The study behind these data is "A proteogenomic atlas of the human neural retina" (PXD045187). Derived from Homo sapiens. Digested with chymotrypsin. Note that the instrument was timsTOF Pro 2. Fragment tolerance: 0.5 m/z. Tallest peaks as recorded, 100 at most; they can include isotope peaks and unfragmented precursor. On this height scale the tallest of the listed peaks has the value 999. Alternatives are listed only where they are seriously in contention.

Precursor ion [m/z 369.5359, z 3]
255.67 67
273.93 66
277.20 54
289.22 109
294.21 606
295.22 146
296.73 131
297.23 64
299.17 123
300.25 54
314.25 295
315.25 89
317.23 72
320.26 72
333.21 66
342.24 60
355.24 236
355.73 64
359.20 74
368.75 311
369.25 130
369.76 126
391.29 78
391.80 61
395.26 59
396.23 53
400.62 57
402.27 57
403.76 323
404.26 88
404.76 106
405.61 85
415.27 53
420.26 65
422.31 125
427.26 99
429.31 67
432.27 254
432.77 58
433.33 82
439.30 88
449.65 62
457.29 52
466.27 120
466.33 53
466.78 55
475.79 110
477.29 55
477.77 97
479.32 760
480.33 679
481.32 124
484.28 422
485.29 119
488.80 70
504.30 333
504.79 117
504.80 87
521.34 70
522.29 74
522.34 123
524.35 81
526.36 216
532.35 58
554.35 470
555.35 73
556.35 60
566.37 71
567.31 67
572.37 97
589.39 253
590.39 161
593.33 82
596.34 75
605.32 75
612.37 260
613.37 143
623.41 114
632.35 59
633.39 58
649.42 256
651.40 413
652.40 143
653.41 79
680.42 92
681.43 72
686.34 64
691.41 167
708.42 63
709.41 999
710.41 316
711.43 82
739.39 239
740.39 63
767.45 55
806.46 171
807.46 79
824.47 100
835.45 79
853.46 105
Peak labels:
| m/z | ion |
|---|---|
| 355.24 | y7++ |
| 403.76 | y8++ |
| 427.26 | y4+ |
| 432.27 | y9++ |
| 466.27 | y5-H2O+ |
| 475.79 | y10++ |
| 484.28 | y5+ |
| 485.29 | y5+ 13C |
| 504.30 | y11++ |
| 612.37 | y6+ |
| 623.41 | b7+ |
| 680.42 | b8+ |
| 709.41 | y7+ |
| 710.41 | y7+ 13C |
| 806.46 | y8+ |
| 807.46 | y8+ 13C |
Top candidate: VGSGPPKGTGLH
Reliability: 99%
Competing matches: none
PTMs: none; Elemental formula: C48H79N15O15; Precursor mass error: -1.9 ppm; Explained intensity: 28%; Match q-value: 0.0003; Protein: Phosphatidylethanolamine-binding protein 1 (PEBP1, P30086); Taxon: Homo sapiens; Peptide ends: one end was not made by the enzyme; Residues the ladder does not order: T9-H12